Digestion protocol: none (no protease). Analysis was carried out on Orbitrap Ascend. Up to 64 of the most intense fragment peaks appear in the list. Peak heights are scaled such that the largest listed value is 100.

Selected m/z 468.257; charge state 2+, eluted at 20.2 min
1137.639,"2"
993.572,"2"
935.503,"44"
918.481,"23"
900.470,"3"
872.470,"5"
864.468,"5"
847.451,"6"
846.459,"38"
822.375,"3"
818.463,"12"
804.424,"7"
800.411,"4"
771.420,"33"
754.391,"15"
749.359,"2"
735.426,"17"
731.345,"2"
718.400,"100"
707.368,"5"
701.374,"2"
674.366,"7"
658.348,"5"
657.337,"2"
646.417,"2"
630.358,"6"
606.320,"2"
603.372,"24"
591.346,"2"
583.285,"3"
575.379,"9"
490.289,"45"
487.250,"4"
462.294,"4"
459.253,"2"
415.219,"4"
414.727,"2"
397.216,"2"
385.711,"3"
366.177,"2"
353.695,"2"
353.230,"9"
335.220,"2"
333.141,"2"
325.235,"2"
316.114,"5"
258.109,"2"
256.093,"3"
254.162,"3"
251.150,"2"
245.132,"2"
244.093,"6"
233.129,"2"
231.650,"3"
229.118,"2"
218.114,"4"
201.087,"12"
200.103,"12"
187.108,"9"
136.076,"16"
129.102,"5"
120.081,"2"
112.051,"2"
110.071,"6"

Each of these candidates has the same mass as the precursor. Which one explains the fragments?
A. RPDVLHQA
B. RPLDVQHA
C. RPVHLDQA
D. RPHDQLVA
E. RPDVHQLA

C
Per candidate, the matched b and y ions number 4 for A, 2 for B, 9 for C, 2 for D and 2 for E.

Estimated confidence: 0.99
Explained peaks:
mz,ion
110.071,imm. H
200.103,y2-H2O
201.087,y2-NH3
218.114,y2
229.118,int. LD
244.093,int. DQ
251.150,int. HL
254.162,b2
316.114,y3-NH3
325.235,a3
333.141,y3
335.220,b3-H2O
353.230,b3
366.177,int. HLD
414.727,b7-H2O²⁺
415.219,b7-NH3²⁺
459.253,p-H2O²⁺
462.294,a4
490.289,b4
575.379,a5
583.285,y5
603.372,b5
701.374,b6-NH3
718.400,b6
818.463,a7
846.459,b7
935.503,p